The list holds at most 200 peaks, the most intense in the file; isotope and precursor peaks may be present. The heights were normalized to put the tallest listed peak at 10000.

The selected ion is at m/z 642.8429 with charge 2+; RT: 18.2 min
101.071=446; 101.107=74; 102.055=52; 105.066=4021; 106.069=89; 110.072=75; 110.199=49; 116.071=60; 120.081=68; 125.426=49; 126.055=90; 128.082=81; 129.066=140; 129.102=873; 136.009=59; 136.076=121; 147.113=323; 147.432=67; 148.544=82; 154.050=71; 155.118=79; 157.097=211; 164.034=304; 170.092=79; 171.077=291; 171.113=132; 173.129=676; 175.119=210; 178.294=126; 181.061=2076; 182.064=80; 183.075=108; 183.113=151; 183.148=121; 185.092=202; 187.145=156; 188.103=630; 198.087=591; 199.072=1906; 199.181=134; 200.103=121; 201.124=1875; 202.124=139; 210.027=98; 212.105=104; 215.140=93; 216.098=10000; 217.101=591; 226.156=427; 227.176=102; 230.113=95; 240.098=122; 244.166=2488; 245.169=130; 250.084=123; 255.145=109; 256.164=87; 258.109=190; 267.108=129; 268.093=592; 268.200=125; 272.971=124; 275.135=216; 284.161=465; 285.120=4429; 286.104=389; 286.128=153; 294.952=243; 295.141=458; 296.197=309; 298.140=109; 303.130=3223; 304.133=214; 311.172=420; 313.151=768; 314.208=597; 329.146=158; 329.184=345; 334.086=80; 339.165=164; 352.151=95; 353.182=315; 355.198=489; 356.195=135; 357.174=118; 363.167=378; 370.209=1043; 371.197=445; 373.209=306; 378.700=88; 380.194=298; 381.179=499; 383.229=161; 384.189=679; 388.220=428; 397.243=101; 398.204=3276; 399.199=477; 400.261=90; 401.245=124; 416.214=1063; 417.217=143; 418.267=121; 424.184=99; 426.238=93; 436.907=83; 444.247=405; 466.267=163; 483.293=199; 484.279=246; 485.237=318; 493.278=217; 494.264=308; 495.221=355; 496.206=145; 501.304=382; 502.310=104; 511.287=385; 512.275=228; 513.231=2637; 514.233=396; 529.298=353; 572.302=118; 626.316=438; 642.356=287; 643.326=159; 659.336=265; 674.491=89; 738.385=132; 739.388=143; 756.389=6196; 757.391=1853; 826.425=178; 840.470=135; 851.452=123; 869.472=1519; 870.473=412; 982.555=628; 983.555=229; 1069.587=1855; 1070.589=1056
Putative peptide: SQSLLPSQAEPK (secure)
Elemental formula: C55H93N15O20
Calculated mass: 1283.6721 Da
Error: -0.7 ppm
Share of listed intensity explained: 75%
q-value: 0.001
Order not shown by the fragments: S1-Q2
Explained peaks: {"216.098": "b2", "756.389": "y7", "285.120": "b3-H2O", "398.204": "b4-H2O", "303.130": "b3", "513.231": "PSQAE internal", "244.166": "y2", "199.072": "b2-NH3", "201.124": "SL internal", "1069.587": "y10", "757.391": "y7 13C", "869.472": "y8", "416.214": "b4", "1070.589": "y10 13C", "129.102": "y1-H2O", "313.151": "PSQ internal", "384.189": "PSQA internal", "173.129": "SL-CO internal", "188.103": "a2", "982.555": "y9", "314.208": "SLL internal", "217.101": "b2 13C", "198.087": "b2-H2O", "355.198": "y3-H2O", "295.141": "PSQ-H2O internal", "101.071": "imm(Q)", "388.220": "a4", "226.156": "y2-H2O", "311.172": "QSL-H2O internal", "870.473": "y8 13C", "444.247": "y4", "514.233": "PSQAE internal 13C", "286.104": "b3-NH3", "511.287": "b5-H2O", "501.304": "a5", "529.298": "b5", "329.184": "QSL internal", "147.113": "y1", "296.197": "SLL-H2O internal", "373.209": "y3", "659.336": "y6", "983.555": "y9 13C", "512.275": "b5-NH3", "275.135": "a3", "304.133": "b3 13C", "157.097": "PS-CO internal", "185.092": "PS internal", "329.146": "QAE internal", "183.113": "SL-H2O internal", "417.217": "b4 13C", "199.181": "LL-CO internal", "738.385": "y7-H2O", "245.169": "y2 13C", "200.103": "QA internal", "572.302": "y5", "298.140": "AEP internal", "502.310": "a5 13C", "227.176": "LL internal", "426.238": "y4-H2O", "378.700": "y7 2+", "101.107": "imm(K)", "102.055": "imm(E)"}

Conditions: The sample is from Xenopus laevis. Sample details: material: egg extract replicating chromatin; fraction: band 04. The protease here was trypsin. The mass spectrometer was Orbitrap Fusion Lumos.